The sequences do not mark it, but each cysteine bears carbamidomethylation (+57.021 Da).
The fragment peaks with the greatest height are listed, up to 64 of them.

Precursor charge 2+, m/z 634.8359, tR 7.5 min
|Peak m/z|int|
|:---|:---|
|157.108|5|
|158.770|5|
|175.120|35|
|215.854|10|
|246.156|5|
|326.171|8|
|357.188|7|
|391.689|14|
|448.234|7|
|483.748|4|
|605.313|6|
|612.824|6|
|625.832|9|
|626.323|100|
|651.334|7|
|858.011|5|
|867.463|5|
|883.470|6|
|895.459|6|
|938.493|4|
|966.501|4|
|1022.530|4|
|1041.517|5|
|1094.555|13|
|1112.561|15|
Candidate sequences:
  RATQGHMIAQR [99%]
Elemental formula: C51H89N21O15S
Monoisotopic mass: 1267.6568 Da
Share of listed intensity explained: 82%
Bonds covered: 7 of 10
Taxon: Frankia alni
Neutral mass: 1267.657 Da
Order not fixed by the main ion series: T3-H6
What each peak is: 157.11 y1-18, 175.12 y1, 326.17 b6^2, 357.19 y3-17, 391.69 b7^2, 448.23 b8^2, 483.75 b9^2, 625.83 precursor-18^2, 626.32 precursor-17^2, 651.33 b6, 867.46 a8, 895.46 b8, 966.50 b9, 1041.52 y9, 1094.56 b10, 1112.56 y10

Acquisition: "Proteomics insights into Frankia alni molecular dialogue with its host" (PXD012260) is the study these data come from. The biological source of the sample is Frankia alni ACN14a. Sample details: strain: ACN14a. Digestion was done with trypsin. Measurements were performed with Q Exactive as the instrument.